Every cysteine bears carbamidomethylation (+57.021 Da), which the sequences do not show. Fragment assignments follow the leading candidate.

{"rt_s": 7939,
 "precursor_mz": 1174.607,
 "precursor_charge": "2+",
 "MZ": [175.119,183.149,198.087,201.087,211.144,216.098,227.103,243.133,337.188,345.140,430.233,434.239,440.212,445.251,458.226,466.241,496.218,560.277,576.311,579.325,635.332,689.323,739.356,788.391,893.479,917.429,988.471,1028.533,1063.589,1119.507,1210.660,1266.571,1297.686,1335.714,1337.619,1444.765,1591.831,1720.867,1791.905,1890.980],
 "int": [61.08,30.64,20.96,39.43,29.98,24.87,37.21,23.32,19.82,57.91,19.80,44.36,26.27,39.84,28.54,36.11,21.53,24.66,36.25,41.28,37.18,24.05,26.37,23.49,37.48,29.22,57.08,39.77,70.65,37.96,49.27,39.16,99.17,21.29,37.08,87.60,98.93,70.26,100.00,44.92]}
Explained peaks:
- 175.119: y1 +R
- 466.241: y3 +YQ
- 579.325: y4 +L
- 893.479: y7 +NSI
- 1063.589: y9 +GI
- 1210.660: y10 +F
- 1297.686: y11 +S
- 1444.765: y12 +F
- 1591.831: y13 +F
- 1720.867: y14 +E
- 1791.905: y15 +A
- 1890.980: y16 +V
- 216.098: b3 +GSA
- 345.140: b4 +E
- 458.226: b5 +I
- 198.087: b3-H2O
- 440.212: b5-H2O
- 739.356: b8-H2O
- 430.233: a5
- 201.087: int(AE)
- 243.133: int(EI)
Candidate: GSAEIVAEFFSFGINSILYQR
Probability: 0.99
Formula: C109H162N26O32
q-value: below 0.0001
From protein: Mitotic spindle assembly checkpoint protein MAD2A (MAD2L1, Q13257)
Species: Homo sapiens
Precursor neutral mass: 2347.199 Da
Order taken from the database: G1-A3, G13-I14, N15-I17, Y19-Q20

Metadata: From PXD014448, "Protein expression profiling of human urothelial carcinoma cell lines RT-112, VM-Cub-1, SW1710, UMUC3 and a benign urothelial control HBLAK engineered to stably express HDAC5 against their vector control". The sample derives from Homo sapiens. Sample details: strain: UM-UC-3; material: cultured cells; genotype: empty vector control; health: urothelial carcinoma; medium: DMEM GlutaMAX with 10% fetal calf serum. Protease for the digest: trypsin. The spectra come from Q Exactive, and fragmentation was by HCD.